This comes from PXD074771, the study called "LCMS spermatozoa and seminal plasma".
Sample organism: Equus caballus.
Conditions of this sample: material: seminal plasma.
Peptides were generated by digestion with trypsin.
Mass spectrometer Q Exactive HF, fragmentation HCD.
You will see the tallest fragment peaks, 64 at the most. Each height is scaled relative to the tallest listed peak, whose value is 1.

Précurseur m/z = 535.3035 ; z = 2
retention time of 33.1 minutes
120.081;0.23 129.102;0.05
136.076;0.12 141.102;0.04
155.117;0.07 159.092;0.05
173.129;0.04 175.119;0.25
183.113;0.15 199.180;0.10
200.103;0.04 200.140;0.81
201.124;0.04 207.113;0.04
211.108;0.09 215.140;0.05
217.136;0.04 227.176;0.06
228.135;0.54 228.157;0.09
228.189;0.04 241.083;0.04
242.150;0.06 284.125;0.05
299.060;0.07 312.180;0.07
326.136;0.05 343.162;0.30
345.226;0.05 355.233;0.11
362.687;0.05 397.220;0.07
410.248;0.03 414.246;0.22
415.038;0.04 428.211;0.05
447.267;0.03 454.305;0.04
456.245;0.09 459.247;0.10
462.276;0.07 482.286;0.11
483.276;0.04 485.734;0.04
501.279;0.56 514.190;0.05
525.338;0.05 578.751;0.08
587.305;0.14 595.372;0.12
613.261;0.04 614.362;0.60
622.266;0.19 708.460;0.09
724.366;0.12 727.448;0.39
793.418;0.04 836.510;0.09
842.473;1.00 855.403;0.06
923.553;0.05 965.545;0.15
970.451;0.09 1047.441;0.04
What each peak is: y1 (175.119); y4 (414.246); y5 (501.279); y6 (614.362); y7 (727.448); y8 (842.473); b2 (228.135); b3 (343.162); b4 (456.245); y4-NH3 (397.220); b2-NH3 (211.108); b3-NH3 (326.136); a2 (200.140); internal-LS-CO (173.129); internal-LS-H2O (183.113); internal-LL-CO (199.180); internal-LS (201.124); internal-LL (227.176)
Top hit: NLDLLSPAAR (confidence 0.99)
Modifications: none | Molecular formula: C46H80N14O15 | Explained intensity: 62% | Bonds covered: 6 of 9 | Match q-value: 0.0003 | From protein: Prominin 2 (PROM2, F6U065) | Protein positions: 670-679 | Precursor neutral mass: 1068.592 Da | Stretches of unproven order: N1-L2, P7-A9